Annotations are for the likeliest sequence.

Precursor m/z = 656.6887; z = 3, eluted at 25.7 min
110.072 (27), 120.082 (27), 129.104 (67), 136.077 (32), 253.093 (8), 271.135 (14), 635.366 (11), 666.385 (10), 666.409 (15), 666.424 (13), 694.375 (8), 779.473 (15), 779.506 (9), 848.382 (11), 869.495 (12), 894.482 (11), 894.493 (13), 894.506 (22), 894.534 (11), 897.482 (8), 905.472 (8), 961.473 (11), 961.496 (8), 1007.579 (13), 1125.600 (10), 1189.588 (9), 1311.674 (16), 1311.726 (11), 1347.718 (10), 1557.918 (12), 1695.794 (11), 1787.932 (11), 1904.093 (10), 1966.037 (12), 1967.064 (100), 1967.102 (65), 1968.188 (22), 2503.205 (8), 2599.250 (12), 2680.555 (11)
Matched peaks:
* 136.077 = Y immonium
* 666.385 = y5
* 779.473 = y6
* 848.382 = b7
* 894.506 = y7
* 897.482 = y14^2
* 961.473 = b8
* 1007.579 = y8
* 1189.588 = b10
What it could be:
  SSM[Oxidation]LREQILDLSKRYI (90%)
Modified residues: oxidation on M3
Precursor mass error: -3.4 ppm
Intensity explained: 18%
From protein: Alpha-1,6-mannosylglycoprotein 6-beta-N-acetylglucosaminyltransferase A (MGAT5, Q09328)
Protein positions: 43-58
Organism: Homo sapiens
Measured neutral mass: 1967.044 Da

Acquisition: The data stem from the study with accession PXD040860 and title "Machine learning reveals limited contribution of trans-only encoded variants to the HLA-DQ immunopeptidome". Sample species: Homo sapiens. Sample details: run type: fraction series; strain: IHW09090; material: HLA-homozygous B lymphoblastoid cells; medium: RPMI with 15% fetal bovine serum and sodium pyruvate; extract: HLA-DQ-bound peptides (SPVL3 antibody affinity eluate); fraction: RP-HPLC fraction 25. A protease was not used on the sample before the peptides were measured. Tandem mass spectra were obtained on TripleTOF 5600.